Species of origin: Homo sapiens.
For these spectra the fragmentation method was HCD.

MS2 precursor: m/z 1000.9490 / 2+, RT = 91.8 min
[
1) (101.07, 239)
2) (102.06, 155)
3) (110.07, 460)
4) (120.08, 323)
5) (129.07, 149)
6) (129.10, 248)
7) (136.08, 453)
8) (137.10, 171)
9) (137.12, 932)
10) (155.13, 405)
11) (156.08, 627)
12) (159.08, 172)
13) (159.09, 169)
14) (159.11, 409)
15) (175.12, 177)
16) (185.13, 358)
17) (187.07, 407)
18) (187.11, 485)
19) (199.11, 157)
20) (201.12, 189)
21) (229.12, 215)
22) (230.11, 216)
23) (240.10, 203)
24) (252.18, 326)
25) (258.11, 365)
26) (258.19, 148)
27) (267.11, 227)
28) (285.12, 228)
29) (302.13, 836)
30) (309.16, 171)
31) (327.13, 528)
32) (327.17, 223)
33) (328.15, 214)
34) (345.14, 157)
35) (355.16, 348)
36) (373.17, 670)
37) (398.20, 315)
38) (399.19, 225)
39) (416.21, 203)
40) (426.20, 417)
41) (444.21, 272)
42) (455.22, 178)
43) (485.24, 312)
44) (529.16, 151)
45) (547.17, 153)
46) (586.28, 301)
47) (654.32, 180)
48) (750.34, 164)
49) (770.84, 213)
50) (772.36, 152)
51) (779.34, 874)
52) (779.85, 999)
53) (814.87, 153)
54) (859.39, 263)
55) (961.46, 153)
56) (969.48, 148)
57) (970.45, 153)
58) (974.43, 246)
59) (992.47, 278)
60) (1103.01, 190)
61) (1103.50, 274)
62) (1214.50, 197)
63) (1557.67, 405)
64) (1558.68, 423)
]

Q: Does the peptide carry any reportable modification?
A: No modifications to list.

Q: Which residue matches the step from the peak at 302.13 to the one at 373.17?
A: The observed gap, 71.04, agrees with the residue mass of alanine (A), 71.04.

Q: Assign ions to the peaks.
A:
m/z 156.08: y1
m/z 285.12: y2
m/z 398.20: y3
m/z 485.24: y4
m/z 586.28: y5
m/z 772.36: y6
m/z 859.39: y7
m/z 974.43: y8
m/z 1557.67: y13
m/z 779.34: y13²⁺
m/z 814.87: y14²⁺
m/z 187.11: b2
m/z 302.13: b3
m/z 373.17: b4
m/z 444.21: b5
m/z 267.11: y2-H2O
m/z 1214.50: y10-NH3
m/z 770.84: y13-NH3²⁺
m/z 355.16: b4-H2O
m/z 426.20: b5-H2O
m/z 159.11: a2
m/z 416.21: a5
m/z 159.08: internal-DA-CO
m/z 187.07: internal-DA
m/z 199.11: internal-PT
m/z 201.12: internal-SL
m/z 230.11: internal-TQ
m/z 240.10: internal-QE-H2O
m/z 258.11: internal-QE
m/z 309.16: internal-PTQ-H2O
m/z 327.17: internal-PTQ
m/z 455.22: internal-PTQQ
m/z 101.07: Imm-Q
m/z 102.06: Imm-E
m/z 110.07: Imm-H
m/z 159.09: Imm-W
m/z 779.85: y13²⁺ isotope
m/z 1558.68: y13 isotope

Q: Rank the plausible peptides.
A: SVDAAPTQQEDSWTSLEH
Posterior probability: 99%
Could also be: none found

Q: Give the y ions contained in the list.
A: y1, y2, y3, y4, y5, y6, y7, y8, y13 and y14.